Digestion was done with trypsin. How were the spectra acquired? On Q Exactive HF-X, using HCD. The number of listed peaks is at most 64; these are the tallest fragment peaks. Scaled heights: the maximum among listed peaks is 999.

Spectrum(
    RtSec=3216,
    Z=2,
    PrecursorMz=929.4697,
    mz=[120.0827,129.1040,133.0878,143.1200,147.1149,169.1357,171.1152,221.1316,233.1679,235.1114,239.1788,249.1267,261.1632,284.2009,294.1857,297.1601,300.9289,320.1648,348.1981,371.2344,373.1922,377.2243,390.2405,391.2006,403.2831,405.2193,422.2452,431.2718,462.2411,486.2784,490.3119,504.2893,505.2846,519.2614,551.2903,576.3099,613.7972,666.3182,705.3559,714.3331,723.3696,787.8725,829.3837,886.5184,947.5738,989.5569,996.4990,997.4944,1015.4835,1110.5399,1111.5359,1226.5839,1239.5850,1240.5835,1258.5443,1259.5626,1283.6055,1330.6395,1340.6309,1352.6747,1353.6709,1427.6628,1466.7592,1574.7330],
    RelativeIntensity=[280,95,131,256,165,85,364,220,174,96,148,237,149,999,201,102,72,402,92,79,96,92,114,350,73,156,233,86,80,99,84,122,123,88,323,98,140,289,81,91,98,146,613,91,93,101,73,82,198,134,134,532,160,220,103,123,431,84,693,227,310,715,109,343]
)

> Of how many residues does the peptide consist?
Residue count: 18.

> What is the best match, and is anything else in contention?
GIIFSGGPNSVYDEGAFK - very strong

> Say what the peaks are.
147.1149 is y1 +K, 294.1857 is y2 +F, 422.2452 is y4 +GA, 551.2903 is y5 +E, 666.3182 is y6 +D, 829.3837 is y7 +Y, 1015.4835 is y9 +SV, 1226.5839 is y11 +PN, 613.7972 is y11++, 1283.6055 is y12 +G, 1340.6309 is y13 +G, 1427.6628 is y14 +S, 714.3331 is y14++, 1574.7330 is y15 +F, 787.8725 is y15++, 171.1152 is b2 +GI, 284.2009 is b3 +I, 431.2718 is b4 +F, 129.1040 is y1-H2O, 348.1981 is y3-NH3, 405.2193 is y4-NH3, 143.1200 is a2, 233.1679 is int IF-CO, 235.1114 is int FS, 261.1632 is int IF, 120.0827 is imm F
Probable second peptide in the scan: TFAAILENYQQADGSVK [z=2] - 249.1267 is b2, 320.1648 is b3, 390.2405 is y4, 391.2006 is b4, 504.2893 is b5, 576.3099 is y6